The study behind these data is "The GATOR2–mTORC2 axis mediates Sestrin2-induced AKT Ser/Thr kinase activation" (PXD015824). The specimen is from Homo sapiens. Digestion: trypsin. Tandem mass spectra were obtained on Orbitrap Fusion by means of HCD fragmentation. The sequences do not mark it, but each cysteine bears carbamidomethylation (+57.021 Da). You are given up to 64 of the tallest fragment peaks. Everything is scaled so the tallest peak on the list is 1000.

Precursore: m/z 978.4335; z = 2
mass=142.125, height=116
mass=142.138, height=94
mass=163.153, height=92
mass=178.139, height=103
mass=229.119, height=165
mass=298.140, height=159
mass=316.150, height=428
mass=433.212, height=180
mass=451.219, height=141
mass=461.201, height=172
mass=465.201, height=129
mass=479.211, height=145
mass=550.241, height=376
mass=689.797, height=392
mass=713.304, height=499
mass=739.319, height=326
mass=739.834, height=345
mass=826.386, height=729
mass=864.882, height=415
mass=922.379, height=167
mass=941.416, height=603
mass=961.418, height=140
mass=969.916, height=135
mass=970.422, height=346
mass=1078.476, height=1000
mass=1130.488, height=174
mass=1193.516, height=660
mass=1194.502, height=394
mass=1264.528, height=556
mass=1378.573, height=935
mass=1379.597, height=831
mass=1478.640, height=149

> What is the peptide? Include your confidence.
1. LDSYVNADHDLYCNTR 99%

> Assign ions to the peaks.
229.119 → b2
298.140 → b3-H2O
316.150 → b3
451.219 → a4
461.201 → b4-H2O
465.201 → internal DSYV
479.211 → b4
550.241 → y4
689.797 → y11^2+
713.304 → y5
739.319 → y12^2+
826.386 → y6
941.416 → y7
969.916 → prec-NH3^2+
1078.476 → y8
1130.488 → b10
1193.516 → y9
1264.528 → y10
1378.573 → y11